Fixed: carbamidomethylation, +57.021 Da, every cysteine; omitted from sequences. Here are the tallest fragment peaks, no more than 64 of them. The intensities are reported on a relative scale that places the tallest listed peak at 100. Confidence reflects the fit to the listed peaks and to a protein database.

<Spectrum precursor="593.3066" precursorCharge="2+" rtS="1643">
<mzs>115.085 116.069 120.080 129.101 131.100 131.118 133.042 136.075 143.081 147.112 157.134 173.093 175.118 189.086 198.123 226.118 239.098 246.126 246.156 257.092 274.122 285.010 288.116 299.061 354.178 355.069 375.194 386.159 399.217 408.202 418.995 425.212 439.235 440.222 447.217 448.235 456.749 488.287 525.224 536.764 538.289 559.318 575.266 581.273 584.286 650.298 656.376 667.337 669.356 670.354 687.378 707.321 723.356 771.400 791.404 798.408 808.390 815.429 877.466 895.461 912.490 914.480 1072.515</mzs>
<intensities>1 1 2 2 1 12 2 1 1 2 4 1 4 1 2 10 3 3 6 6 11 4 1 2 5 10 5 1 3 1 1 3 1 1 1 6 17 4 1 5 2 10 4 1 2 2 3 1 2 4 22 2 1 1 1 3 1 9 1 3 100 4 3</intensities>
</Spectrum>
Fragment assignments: 912.490 -> y8; 687.378 -> y6; 456.749 -> y8++; 274.122 -> b2; 226.118 -> internal PQ; 559.318 -> y5; 815.429 -> y7; 448.235 -> y8-NH3++; 246.156 -> y2; 536.764 -> y9++; 375.194 -> y3; 354.178 -> internal PQQ; 488.287 -> y4; 670.354 -> y6-NH3; 175.118 -> y1; 246.126 -> a2; 399.217 -> y7-H2O++; 425.212 -> internal PQQA; 1072.515 -> y9; 798.408 -> y7-NH3; 895.461 -> y8-NH3; 198.123 -> internal PQ-CO; 133.042 -> Imm-C(cam); 667.337 -> internal PQQAIE
Peptide: ICPQQAIEAR
Estimated confidence: very high
Calculated monoisotopic mass: 1184.5972 Da | Precursor error: +1.2 ppm | Explained intensity: 73% | Order taken from the database: none

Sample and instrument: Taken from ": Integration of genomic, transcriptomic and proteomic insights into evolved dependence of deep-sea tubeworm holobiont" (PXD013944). The sample: organism: Paraescarpia echinospica with endosymbiont; material: trophosome; setting: deep-sea cold seep. Digestion of the proteins employed trypsin. The peptides were measured on LTQ Orbitrap.